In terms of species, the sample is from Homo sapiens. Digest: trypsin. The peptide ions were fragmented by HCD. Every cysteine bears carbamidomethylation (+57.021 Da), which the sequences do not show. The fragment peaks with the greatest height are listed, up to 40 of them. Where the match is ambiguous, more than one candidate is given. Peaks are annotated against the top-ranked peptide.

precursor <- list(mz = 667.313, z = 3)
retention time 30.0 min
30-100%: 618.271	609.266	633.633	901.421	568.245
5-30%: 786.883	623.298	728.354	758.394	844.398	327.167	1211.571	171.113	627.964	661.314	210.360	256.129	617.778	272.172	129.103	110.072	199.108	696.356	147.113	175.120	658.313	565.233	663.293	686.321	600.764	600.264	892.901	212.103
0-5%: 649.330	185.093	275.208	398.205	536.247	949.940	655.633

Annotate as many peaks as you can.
{"imm H": 110.072, "y1-H2O": 129.103, "y1": 147.113, "a2": 171.113, "b2": 199.108, "y2": 275.208, "b10²⁺": 565.233, "y16³⁺": 633.633, "p-H2O³⁺": 661.314, "y6": 758.394, "y13²⁺": 786.883, "y14²⁺": 844.398, "y15-NH3²⁺": 892.901, "y15²⁺": 901.421, "y16²⁺": 949.940}

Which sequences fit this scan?
* TPNDGSYEQHISHMQKK (confidence 0.99)